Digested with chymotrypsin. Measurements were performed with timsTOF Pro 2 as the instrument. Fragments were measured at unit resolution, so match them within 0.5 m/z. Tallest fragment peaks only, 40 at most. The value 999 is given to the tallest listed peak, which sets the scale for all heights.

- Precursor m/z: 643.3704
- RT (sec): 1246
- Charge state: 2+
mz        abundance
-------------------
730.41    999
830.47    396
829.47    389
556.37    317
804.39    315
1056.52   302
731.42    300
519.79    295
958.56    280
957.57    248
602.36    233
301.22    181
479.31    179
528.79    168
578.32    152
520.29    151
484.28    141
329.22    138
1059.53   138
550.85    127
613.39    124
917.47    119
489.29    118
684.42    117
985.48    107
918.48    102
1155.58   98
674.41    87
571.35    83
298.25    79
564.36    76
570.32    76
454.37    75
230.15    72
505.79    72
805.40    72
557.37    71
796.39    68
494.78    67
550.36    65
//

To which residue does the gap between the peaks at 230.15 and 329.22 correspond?
Between the peaks lies a gap of 99.07, matching valine (V), for which the residue mass is 99.07.

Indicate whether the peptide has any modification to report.
None.

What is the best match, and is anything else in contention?
TGAVKVGAIQRW (prob. 0.99)

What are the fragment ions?
y6 730.41, y7 829.47, b6 556.37, y9 1056.52, y6 isotope 731.42, y8 957.57, y4 602.36, a4 301.22, y8^2 479.31, y9^2 528.79, b4 329.22, b7 613.39, y3 489.29, b8 684.42, b7-H2O^2 298.25, y10^2 564.36, b10-H2O^2 454.37, b3 230.15, b6 isotope 557.37

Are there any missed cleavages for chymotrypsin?
The peptide contains none.

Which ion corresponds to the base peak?
m/z 730.41 is due to y6, that is, the last 6 residues (GAIQRW), charge 1+.

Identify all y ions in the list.
y3, y4, y6, y7, y8, y9 and y10.

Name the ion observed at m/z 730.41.
m/z 730.41 is y6: the last 6 residues (GAIQRW), charge 1+.